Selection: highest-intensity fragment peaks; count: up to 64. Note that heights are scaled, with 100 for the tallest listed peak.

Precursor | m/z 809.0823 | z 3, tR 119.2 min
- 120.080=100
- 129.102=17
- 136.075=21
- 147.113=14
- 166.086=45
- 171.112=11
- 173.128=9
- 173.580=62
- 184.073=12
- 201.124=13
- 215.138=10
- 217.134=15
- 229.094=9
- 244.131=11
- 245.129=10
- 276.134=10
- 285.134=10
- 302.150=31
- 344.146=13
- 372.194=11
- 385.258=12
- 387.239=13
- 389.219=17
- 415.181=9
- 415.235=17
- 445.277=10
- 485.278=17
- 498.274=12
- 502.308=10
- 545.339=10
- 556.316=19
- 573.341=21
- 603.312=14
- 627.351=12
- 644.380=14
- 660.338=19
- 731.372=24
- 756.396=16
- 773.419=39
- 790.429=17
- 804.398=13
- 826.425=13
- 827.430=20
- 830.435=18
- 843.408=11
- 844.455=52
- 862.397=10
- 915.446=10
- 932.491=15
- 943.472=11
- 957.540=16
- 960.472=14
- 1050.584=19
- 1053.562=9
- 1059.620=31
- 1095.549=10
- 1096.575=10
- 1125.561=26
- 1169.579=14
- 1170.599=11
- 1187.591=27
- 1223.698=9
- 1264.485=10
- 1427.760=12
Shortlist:
- QFLLAAEAIDDIPFGITSNSGVF 0.99
Mods: none
Chemical formula: C112H169N25O35
Mass error: +1.6 ppm
Residues whose order the peaks leave open: Q1-F2, P13-V22
Assigned peaks:
- 120.080=100 (F immonium)
- 129.102=17 (unknown)
- 136.075=21 (unknown)
- 147.113=14 (unknown)
- 166.086=45 (y1)
- 171.112=11 (internal-GI)
- 173.128=9 (unknown)
- 173.580=62 (unknown)
- 184.073=12 (unknown)
- 201.124=13 (unknown)
- 215.138=10 (internal-IT)
- 217.134=15 (internal-PF-CO)
- 229.094=9 (unknown)
- 244.131=11 (internal-SGV)
- 245.129=10 (internal-PF)
- 276.134=10 (b2)
- 285.134=10 (unknown)
- 302.150=31 (internal-PFG)
- 344.146=13 (internal-IDD)
- 372.194=11 (b3-NH3)
- 385.258=12 (unknown)
- 387.239=13 (unknown)
- 389.219=17 (b3)
- 415.181=9 (internal-AIDD)
- 415.235=17 (internal-IPFG)
- 445.277=10 (unknown)
- 485.278=17 (b4-NH3)
- 498.274=12 (unknown)
- 502.308=10 (b4)
- 545.339=10 (unknown)
- 556.316=19 (b5-NH3)
- 573.341=21 (b5)
- 603.312=14 (internal-PFGITS)
- 627.351=12 (b6-NH3)
- 644.380=14 (b6)
- 660.338=19 (unknown)
- 731.372=24 (unknown)
- 756.396=16 (b7-NH3)
- 773.419=39 (b7)
- 790.429=17 (unknown)
- 804.398=13 (unknown)
- 826.425=13 (unknown)
- 827.430=20 (b8-NH3)
- 830.435=18 (unknown)
- 843.408=11 (unknown)
- 844.455=52 (b8)
- 862.397=10 (unknown)
- 915.446=10 (unknown)
- 932.491=15 (unknown)
- 943.472=11 (unknown)
- 957.540=16 (b9)
- 960.472=14 (unknown)
- 1050.584=19 (unknown)
- 1053.562=9 (unknown)
- 1059.620=31 (unknown)
- 1095.549=10 (unknown)
- 1096.575=10 (unknown)
- 1125.561=26 (y11)
- 1169.579=14 (b11-H2O)
- 1170.599=11 (unknown)
- 1187.591=27 (b11)
- 1223.698=9 (unknown)
- 1264.485=10 (unknown)
- 1427.760=12 (unknown)

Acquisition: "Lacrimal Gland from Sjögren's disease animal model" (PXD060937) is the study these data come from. The origin of the sample is Mus musculus. Experimental condition: material: lacrimal gland; strain: BALB/c; health: healthy control; time: 38 weeks of age; extract: urea lysate, S-Trap tryptic digest. Proteolysis was carried out with trypsin. Precursors were fragmented using HCD; instrument: Orbitrap Fusion ETD.